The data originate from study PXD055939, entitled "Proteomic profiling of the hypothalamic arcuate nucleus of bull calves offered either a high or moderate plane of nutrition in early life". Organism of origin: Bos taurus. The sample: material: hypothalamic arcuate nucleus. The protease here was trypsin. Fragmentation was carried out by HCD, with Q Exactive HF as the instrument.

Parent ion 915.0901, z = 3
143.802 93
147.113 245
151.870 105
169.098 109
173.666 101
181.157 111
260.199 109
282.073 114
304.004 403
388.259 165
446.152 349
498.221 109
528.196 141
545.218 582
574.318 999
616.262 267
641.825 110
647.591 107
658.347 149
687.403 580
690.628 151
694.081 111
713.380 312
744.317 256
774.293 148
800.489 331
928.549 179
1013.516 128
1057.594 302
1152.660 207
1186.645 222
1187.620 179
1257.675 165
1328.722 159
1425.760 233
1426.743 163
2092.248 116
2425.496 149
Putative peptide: DSDQVAQGDGEESPAAEEQLLGEQIK
Assignment confidence: 99%
Modifications: none; Elemental formula: C112H179N31O49; Calculated monoisotopic mass: 2742.2468 Da; Backbone bonds with an ion: 16 of 25; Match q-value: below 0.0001; Source protein: Protein transport protein Sec31A (SEC31A, A0AAA9SZZ0); Taxon: Bos taurus
Peak labels:
143.802 93 ?
147.113 245 y1
151.870 105 ?
169.098 109 int. PA
173.666 101 ?
181.157 111 ?
260.199 109 y2
282.073 114 ?
304.004 403 ?
388.259 165 y3
446.152 349 b4
498.221 109 int. PAAEE
528.196 141 b5-NH3
545.218 582 b5
574.318 999 y5
616.262 267 b6
641.825 110 ?
647.591 107 ?
658.347 149 ?
687.403 580 y6
690.628 151 ?
694.081 111 ?
713.380 312 y13(2+)
744.317 256 b7
774.293 148 ?
800.489 331 y7
928.549 179 y8
1013.516 128 ?
1057.594 302 y9
1152.660 207 ?
1186.645 222 y10
1187.620 179 ?
1257.675 165 y11
1328.722 159 y12
1425.760 233 y13
1426.743 163 ?
2092.248 116 ?
2425.496 149 ?